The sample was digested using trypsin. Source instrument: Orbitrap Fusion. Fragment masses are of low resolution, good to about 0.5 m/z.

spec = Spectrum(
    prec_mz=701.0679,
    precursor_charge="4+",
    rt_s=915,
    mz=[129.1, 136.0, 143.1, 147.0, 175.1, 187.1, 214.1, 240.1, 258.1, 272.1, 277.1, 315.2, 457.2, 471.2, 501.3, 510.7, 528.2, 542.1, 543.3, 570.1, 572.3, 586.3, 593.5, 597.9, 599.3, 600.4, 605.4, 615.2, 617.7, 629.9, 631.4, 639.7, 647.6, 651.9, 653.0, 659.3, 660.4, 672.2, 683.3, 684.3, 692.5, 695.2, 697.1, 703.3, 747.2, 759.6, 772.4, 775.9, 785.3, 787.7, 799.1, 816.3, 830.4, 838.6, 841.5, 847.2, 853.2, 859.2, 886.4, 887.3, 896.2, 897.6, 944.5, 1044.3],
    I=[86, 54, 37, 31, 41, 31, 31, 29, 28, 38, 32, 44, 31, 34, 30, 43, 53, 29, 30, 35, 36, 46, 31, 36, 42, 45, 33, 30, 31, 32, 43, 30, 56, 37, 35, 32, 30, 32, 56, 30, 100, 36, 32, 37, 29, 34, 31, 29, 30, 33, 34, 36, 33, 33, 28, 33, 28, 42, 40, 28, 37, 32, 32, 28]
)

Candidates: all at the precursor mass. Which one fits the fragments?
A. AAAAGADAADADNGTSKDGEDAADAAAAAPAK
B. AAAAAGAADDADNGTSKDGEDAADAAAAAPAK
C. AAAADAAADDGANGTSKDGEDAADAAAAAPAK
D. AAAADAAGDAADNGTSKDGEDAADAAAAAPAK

Best fit: D
Matched b and y fragment ions: 16 for A, 16 for B, 18 for C and 20 for D.

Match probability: 99%
Matched peaks:
mz,ion
129.1,y1-H2O
143.1,b2
147.0,y1
214.1,b3
315.2,y3
457.2,y5
471.2,b6
528.2,y6
542.1,b7
543.3,b13++
599.3,y7 or b8
785.3,b10
787.7,b18++
816.3,b19++
830.4,y18++
859.2,y19++
1044.3,y23++